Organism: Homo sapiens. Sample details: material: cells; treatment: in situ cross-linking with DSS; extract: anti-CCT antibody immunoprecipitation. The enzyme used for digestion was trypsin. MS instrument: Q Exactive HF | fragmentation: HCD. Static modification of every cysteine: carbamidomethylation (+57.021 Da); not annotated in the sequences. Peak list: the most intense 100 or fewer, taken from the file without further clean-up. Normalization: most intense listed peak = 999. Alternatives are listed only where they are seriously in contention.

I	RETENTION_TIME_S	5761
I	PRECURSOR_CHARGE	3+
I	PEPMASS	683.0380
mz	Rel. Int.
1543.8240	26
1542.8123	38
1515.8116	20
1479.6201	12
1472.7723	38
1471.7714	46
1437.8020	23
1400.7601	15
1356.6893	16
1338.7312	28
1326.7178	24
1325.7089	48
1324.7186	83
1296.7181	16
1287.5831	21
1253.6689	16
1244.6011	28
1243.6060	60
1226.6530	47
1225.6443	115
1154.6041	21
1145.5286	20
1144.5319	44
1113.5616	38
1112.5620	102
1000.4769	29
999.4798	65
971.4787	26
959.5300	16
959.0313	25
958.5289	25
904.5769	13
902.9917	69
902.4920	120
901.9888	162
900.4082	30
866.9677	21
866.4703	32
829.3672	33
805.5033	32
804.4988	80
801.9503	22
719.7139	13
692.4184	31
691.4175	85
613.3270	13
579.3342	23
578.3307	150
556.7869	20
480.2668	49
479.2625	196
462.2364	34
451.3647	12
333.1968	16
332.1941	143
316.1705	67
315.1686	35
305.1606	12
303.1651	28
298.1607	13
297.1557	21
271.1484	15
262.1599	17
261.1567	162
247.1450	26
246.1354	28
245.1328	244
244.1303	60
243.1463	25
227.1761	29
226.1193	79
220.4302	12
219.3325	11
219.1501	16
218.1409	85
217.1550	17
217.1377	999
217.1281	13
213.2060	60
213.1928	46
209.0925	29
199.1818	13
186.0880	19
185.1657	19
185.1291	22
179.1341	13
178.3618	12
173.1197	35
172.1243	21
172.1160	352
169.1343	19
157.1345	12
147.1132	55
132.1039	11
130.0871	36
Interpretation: MLAEDELRDAVLLVFANK (prob. 0.99)
Mods: none | Chemical formula: C91H151N23O28S | Explained intensity: 65% | Bond coverage: 12 of 17 | Order not shown by the fragments: D5-A10
Marked peaks:
130.0871  y1-17
147.1132  y1
157.1345  int LA-28
185.1291  int LA
186.0880  int AN
199.1818  int LL-28
217.1377  a2
218.1409  a2 13C
219.1501  int VF-28
227.1761  int LL
243.1463  y2-18
244.1303  y2-17
245.1328  b2
246.1354  b2 13C
247.1450  int VF
261.1567  y2
262.1599  y2 13C
315.1686  y3-17
316.1705  b3
332.1941  y3
333.1968  y3 13C
462.2364  y4-17
479.2625  y4
480.2668  y4 13C
578.3307  y5
579.3342  y5 13C
691.4175  y6
692.4184  y6 13C
801.9503  y14^2+
804.4988  y7
805.5033  y7 13C
866.4703  y15^2+
866.9677  y15^2+ 13C
901.9888  y16^2+
902.4920  y16^2+ 13C
902.9917  y16^2+ 13C2
958.5289  y17^2+
959.0313  y17^2+ 13C
959.5300  y17^2+ 13C2
1144.5319  b10
1145.5286  b10 13C
1243.6060  b11
1244.6011  b11 13C
1356.6893  b12